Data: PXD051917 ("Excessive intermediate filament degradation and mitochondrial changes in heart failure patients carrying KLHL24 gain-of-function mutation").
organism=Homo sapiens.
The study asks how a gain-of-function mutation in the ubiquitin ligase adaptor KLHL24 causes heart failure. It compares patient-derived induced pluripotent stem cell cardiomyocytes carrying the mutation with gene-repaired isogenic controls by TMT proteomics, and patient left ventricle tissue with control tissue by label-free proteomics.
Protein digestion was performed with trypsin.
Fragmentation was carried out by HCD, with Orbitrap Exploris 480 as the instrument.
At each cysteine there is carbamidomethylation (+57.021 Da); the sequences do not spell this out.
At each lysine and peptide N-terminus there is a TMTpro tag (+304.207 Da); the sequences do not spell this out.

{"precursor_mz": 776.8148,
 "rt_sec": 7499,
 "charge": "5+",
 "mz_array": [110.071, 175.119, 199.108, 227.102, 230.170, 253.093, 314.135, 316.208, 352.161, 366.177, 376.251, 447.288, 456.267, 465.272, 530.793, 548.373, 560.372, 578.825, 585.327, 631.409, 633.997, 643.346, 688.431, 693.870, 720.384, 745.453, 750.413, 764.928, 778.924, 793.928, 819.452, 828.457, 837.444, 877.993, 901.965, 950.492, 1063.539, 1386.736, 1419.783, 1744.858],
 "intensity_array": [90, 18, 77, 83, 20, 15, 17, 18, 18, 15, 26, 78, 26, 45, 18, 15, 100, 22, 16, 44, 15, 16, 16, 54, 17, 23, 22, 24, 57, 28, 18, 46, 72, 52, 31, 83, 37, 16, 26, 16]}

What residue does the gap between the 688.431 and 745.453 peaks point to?
The gap comes to 57.022. The residue that fits is glycine (G), residue mass 57.021.

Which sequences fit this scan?
#1 AALAGGTTMIIDHVVPEPESSLTEAYEKWR (prob. 0.99)

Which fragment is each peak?
- 175.119: y1
- 578.825: y6++
- 643.346: y7++
- 1386.736: y8
- 693.870: y8++
- 750.413: y9++
- 793.928: y10++
- 837.444: y11++
- 901.965: y12++
- 950.492: y13++
- 633.997: y13+++
- 1063.539: y15++
- 376.251: b1
- 447.288: b2
- 560.372: b3
- 631.409: b4
- 688.431: b5
- 745.453: b6
- 1419.783: b12
- 778.924: b13++
- 828.457: b14++
- 877.993: b15++
- 819.452: b14-H2O++
- 199.108: PE-CO internal
- 227.102: PE internal
- 253.093: DH internal
- 314.135: PES internal
- 352.161: DHV internal
- 366.177: IDH internal
- 110.071: imm(H)

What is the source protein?
Dihydropyrimidinase-related protein 3 (DPYSL3, Q14195), residues 95 to 124.

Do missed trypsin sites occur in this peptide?
Cleavage did not occur after K28; the total is 1.